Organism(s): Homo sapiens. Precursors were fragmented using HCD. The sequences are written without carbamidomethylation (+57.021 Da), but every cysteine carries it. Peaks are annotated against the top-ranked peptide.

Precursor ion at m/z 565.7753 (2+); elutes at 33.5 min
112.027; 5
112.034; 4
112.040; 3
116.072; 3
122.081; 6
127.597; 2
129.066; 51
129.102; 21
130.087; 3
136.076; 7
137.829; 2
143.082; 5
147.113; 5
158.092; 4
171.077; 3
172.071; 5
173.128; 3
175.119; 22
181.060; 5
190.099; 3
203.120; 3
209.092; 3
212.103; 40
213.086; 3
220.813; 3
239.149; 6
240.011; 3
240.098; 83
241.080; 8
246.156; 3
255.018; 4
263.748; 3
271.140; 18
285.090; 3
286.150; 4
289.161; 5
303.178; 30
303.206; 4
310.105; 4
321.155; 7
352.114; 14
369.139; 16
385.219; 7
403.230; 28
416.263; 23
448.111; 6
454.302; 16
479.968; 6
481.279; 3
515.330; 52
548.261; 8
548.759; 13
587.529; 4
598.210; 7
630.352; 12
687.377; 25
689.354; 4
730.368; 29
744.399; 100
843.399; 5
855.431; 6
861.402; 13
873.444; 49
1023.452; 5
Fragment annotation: y1 175.12; y2 246.16; y3 303.18; y4 416.26; y5 515.33; y6 630.35; y7 687.38; y8 744.40; y9 873.44; y1-NH3 158.09; y3-NH3 286.15; y9-H2O 855.43; b2-H2O 240.10; b2-NH3 241.08; b3-H2O 369.14; b6-H2O 598.21; int. GA 129.07
Top candidate: (ac)-SQEGGDVLGAR [high]
Monoisotopic mass: 1129.5364 Da
Error: -0.3 ppm
Intensity explained: 58%
Backbone bonds with an ion: 9 of 10
Source protein: Low density lipoprotein receptor adapter protein 1 (LDLRAP1, Q5SW96)
Location: 186-196